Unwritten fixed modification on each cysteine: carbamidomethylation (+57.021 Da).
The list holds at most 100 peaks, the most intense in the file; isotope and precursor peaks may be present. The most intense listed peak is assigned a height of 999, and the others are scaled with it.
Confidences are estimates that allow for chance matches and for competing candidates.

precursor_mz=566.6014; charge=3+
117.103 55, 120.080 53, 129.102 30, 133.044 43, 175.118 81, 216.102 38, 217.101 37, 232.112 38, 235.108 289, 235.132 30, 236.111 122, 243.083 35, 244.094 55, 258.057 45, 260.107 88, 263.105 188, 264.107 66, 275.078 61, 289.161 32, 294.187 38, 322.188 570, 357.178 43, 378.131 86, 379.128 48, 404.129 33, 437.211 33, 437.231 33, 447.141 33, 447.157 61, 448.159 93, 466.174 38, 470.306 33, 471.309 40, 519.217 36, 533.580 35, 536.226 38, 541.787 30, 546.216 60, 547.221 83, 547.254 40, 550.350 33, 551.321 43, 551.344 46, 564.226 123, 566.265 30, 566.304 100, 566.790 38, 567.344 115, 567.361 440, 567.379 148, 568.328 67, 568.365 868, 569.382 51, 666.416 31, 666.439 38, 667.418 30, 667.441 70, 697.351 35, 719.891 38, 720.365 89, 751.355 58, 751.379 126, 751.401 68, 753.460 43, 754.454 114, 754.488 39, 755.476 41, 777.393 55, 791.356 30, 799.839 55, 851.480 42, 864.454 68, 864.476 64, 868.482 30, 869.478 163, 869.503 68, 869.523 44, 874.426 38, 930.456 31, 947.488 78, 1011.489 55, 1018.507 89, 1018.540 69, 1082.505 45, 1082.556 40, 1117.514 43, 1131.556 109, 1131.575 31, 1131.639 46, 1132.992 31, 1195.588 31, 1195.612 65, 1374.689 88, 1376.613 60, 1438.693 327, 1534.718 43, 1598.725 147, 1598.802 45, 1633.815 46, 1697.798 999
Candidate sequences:
1. VCNELAM(+15.99)LGKEDFR [99%]
Modified residues: oxidation on M7
Elemental formula: C71H116N20O24S2
Calculated mass: 1696.7913 Da
Intensity explained: 34%
Observed mass: 1696.782 Da
Residues whose order the peaks leave open: N3-E4, L5-A6, G9-E11
What each peak is:
precursor	1697.798
y2	322.188
y12	1438.693
y13	1598.725
y6	751.379
b2	260.107
y12-64	1374.689
y1	175.118
y8-64	947.488
y7	864.454
y10	1195.612
b12	1376.613
y8	1011.489
imm(F)	120.080
imm(C(cam))	133.044
y13-64	1534.718
NEL internal	357.178
a2	232.112
y13^3	533.580
y3	437.211
y13-17^2	791.356

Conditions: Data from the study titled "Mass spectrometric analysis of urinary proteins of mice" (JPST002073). Taxon: Mus musculus. Mouse urinary proteins analysed by semiquantitative LC-MS/MS on a TripleTOF 5600. Sample details: material: urine. Protein cleavage by trypsin. The instrument was TripleTOF 5600.